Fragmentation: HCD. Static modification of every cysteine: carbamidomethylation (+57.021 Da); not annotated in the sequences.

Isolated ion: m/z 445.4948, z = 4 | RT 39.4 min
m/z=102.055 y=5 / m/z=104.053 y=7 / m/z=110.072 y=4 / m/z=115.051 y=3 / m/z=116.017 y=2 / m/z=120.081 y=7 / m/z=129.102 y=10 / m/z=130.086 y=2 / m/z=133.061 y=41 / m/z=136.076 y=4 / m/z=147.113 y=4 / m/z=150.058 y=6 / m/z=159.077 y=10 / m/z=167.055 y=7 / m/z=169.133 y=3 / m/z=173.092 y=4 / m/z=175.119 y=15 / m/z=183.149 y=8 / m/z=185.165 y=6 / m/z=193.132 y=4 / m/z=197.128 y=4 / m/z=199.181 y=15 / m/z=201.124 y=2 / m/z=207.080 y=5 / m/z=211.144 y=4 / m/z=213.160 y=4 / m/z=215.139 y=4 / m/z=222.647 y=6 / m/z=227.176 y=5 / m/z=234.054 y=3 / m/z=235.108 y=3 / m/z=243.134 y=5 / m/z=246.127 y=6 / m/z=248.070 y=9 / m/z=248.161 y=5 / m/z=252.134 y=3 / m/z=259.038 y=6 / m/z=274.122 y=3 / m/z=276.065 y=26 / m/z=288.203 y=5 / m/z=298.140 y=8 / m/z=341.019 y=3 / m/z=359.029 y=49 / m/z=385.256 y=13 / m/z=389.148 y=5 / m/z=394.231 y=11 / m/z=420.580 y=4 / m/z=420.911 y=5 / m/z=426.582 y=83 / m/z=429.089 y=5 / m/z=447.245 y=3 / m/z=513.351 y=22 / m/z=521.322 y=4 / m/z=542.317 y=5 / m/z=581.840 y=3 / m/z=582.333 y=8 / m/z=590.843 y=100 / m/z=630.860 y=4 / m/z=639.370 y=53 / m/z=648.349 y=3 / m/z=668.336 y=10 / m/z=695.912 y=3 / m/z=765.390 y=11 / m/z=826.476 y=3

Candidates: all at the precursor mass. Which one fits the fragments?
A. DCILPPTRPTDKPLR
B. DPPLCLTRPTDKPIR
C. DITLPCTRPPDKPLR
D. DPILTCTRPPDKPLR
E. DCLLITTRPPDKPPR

Chosen: A (DCILPPTRPTDKPLR).

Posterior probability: 0.99
Fragment ions: 590.843 (y10++); 426.582 (y11+++); 639.370 (y11++); 276.065 (b2+); 513.351 (y4+); 175.119 (y1+); 199.181 (int. IL-CO); 385.256 (y3+); 394.231 (y10+++); 668.336 (int. PTRPTD); 248.070 (a2+); 183.149 (int. LP-CO); 582.333 (y10-NH3++); 246.127 (int. CI-CO); 389.148 (b3+); 227.176 (int. IL); 288.203 (y2+); 542.317 (y9++); 630.860 (y11-NH3++); 193.132 (y3++); 211.144 (int. LP); 826.476 (y7+); 581.840 (y10-H2O++); 695.912 (y12++); 274.122 (int. CI)